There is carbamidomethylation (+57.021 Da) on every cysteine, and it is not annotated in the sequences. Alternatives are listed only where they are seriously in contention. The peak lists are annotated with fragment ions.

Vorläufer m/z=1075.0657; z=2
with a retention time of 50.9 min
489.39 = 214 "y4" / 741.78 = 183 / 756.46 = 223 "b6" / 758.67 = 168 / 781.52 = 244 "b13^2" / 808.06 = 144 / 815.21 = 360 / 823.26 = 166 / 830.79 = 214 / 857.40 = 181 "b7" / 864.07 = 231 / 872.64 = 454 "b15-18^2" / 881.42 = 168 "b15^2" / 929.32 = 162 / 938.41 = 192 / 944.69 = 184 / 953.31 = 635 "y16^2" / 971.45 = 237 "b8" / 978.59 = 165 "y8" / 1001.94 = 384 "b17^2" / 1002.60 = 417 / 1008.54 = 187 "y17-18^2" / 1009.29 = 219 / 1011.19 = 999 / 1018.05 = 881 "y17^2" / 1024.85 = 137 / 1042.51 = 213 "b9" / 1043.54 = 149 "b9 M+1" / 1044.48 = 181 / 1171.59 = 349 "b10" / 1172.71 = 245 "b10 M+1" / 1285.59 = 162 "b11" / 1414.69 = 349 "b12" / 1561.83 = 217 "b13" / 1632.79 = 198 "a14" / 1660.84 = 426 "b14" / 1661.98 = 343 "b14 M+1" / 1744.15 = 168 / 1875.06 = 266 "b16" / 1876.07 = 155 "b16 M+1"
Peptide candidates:
- DEINKRTNAENEFVTIKK [99%]
Modifications: none
Chemical formula: C92H153N27O32
Theoretical neutral mass: 2148.1175 Da
Share of listed intensity explained: 63%
Cleavages seen: 14 of 17
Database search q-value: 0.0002
Protein match: Keratin, type II cytoskeletal 1 (KRT1, P04264)
Protein positions: 272-289
Observed mass: 2148.117 Da

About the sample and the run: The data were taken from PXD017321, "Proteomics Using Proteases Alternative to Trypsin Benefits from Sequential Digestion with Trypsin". Sample organism: Schizosaccharomyces pombe OY26. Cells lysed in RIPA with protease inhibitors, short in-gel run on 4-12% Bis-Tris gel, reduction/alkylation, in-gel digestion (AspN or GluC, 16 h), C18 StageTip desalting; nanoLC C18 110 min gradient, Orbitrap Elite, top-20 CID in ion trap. Recorded for this sample: strain: oy26; material: whole cell lysate; extract: in-gel digest with AspN. Digest: Asp-N. How were the spectra acquired? On LTQ Orbitrap Elite, using CID. Fragment m/z values are accurate only to about 0.5.